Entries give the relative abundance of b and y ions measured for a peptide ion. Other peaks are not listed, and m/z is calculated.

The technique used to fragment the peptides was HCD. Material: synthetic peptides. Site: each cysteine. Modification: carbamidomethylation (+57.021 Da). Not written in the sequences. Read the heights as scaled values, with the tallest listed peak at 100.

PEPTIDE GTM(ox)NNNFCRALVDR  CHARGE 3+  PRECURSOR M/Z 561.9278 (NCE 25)
159.076:18 b2+
175.119:10 y1+
290.146:2 y2+
306.112:4 b3+
365.222:10 y6++
389.214:10 y3+
420.155:2 b4+
445.237:16 y7++
502.298:5 y4+
518.771:20 y8++
534.198:2 b5+
573.336:4 y5+
575.793:28 y9++
591.743:1 b10++
632.814:33 y10++
689.836:100 y11++
755.332:6 b13++
763.354:74 y12++

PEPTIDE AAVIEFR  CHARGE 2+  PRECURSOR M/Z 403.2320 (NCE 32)
143.081:18 b2+
175.119:61 y1+
242.150:10 b3+
282.661:4 y4++
322.187:23 y2+
451.230:44 y3+
564.314:100 y4+
663.382:36 y5+
734.420:7 y6+

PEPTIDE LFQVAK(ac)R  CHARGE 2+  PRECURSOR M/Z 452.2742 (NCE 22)
175.119:5 y1+
261.160:37 b2+
322.198:27 y5++
345.224:6 y2+
389.218:25 b3+
395.732:21 y6++
416.262:34 y3+
488.287:6 b4+
515.330:52 y4+
559.324:1 b5+
643.389:100 y5+
729.429:2 b6+
790.457:12 y6+